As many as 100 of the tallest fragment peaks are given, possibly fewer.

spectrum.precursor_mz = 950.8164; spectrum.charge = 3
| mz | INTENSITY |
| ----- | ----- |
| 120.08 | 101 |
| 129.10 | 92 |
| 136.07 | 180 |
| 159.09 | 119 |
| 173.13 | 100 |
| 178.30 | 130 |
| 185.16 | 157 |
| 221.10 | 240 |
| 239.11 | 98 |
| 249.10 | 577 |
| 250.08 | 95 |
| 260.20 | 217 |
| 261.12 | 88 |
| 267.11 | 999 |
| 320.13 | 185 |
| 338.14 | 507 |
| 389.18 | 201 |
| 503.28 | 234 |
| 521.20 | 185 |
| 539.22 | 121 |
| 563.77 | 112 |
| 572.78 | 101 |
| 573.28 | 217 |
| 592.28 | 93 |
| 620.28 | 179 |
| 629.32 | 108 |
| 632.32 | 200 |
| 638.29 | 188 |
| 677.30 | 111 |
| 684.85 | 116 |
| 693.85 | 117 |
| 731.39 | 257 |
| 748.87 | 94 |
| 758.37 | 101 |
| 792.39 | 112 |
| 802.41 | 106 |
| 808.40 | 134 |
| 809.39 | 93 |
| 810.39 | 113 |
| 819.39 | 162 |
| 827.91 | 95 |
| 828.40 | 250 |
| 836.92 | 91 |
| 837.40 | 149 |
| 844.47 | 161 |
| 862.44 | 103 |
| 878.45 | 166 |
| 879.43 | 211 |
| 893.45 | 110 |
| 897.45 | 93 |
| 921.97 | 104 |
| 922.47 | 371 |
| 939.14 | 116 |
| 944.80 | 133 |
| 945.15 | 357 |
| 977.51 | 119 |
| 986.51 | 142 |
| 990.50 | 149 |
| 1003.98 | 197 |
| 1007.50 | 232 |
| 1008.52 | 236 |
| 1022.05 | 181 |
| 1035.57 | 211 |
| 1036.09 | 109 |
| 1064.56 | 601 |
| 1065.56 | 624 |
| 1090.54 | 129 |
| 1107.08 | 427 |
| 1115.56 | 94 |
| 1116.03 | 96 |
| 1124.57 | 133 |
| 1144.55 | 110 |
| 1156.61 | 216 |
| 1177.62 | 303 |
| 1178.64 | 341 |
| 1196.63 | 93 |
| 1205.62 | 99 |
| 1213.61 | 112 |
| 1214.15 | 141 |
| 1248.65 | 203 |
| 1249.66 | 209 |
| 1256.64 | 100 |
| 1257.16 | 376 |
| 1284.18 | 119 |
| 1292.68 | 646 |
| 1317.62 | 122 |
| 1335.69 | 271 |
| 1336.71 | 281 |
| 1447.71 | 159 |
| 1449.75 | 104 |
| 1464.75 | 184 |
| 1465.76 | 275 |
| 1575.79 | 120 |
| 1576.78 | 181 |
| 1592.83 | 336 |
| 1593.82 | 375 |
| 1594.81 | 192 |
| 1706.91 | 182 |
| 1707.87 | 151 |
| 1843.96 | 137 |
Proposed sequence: not identified
Neutral mass: 2849.427 Da

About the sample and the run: Protease for the digest: trypsin. Fragment spectra were generated by HCD and measured on LTQ Orbitrap Elite.